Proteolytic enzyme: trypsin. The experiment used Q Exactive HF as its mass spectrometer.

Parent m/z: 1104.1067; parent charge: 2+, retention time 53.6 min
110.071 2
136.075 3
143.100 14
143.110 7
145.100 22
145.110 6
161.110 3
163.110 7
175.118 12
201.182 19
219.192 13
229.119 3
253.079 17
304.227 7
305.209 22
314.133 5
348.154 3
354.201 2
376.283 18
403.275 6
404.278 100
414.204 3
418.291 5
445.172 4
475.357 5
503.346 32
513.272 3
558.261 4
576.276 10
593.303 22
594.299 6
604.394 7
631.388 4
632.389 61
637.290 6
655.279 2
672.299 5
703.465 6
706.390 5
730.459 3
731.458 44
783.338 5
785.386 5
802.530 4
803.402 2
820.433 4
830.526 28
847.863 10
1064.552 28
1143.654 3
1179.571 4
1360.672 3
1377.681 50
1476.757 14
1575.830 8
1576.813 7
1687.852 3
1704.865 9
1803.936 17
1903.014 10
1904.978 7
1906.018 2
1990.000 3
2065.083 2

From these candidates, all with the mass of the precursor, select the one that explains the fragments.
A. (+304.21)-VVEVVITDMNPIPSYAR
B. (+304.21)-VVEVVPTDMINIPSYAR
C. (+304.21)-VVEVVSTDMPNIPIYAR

B, sequence (+304.21)-VVEVVPTDMINIPSYAR. Count of matched b and y ions: 13 for A, 17 for B and 11 for C.

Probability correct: 0.99
Fragment annotation: [(175.118, "y1"), (593.303, "y5"), (706.390, "y6"), (820.433, "y7"), (1064.552, "y9"), (1179.571, "y10"), (1377.681, "y12"), (1476.757, "y13"), (1575.830, "y14"), (1704.865, "y15"), (1803.936, "y16"), (404.278, "b1"), (503.346, "b2"), (632.389, "b3"), (731.458, "b4"), (830.526, "b5"), (1143.654, "b8"), (576.276, "y5-NH3"), (803.402, "y7-NH3"), (1360.672, "y12-NH3"), (1687.852, "y15-NH3"), (376.283, "a1"), (475.357, "a2"), (604.394, "a3"), (703.465, "a4"), (802.530, "a5"), (229.119, "internal VE"), (314.133, "internal PTD"), (348.154, "internal PSY"), (445.172, "internal PTDM"), (558.261, "internal PTDMI"), (672.299, "internal PTDMIN"), (136.075, "Imm-Y"), (305.209, "intact tag")]